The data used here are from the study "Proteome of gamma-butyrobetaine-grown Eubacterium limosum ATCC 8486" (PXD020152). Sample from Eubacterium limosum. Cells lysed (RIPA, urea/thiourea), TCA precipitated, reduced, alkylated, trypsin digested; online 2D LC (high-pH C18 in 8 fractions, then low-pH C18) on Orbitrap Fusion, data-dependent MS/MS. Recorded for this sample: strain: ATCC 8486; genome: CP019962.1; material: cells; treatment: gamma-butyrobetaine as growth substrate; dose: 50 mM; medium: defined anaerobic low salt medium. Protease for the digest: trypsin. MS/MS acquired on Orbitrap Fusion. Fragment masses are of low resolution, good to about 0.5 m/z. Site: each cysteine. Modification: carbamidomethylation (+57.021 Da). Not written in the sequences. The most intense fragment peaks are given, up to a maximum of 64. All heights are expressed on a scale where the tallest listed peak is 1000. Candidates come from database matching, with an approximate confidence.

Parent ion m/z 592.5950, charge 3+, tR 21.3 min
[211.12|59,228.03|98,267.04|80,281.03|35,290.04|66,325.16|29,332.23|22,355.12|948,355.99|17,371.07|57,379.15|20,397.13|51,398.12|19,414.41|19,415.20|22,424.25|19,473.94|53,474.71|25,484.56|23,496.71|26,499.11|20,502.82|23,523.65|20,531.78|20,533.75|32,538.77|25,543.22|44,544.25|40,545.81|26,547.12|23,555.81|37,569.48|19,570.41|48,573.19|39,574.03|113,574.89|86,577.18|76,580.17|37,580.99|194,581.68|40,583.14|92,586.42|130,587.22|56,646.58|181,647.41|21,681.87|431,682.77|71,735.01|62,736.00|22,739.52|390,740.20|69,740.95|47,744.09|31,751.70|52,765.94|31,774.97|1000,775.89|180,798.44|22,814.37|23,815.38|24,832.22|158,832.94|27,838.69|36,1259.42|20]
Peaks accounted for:
| m/z | ion |
|---|---|
| 290.04 | y2 |
| 267.04 | y4++ |
| 473.94 | y8++ |
| 646.58 | y11++ |
| 681.87 | y12++ |
| 739.52 | y13++ |
| 774.97 | y14++ |
| 832.22 | y15++ |
| 228.03 | b2 |
| 744.09 | b14++ |
| 211.12 | b2-NH3 |
| 397.13 | b4-NH3 |
| 583.14 | b6-NH3 |
Candidates, best first:
1. LNADADDDVNAEKDDR (confidence 0.99)
Monoisotopic mass: 1774.7606 Da
Precursor error: +1.5 ppm
Share of listed intensity explained: 46%
Neutral mass: 1774.763 Da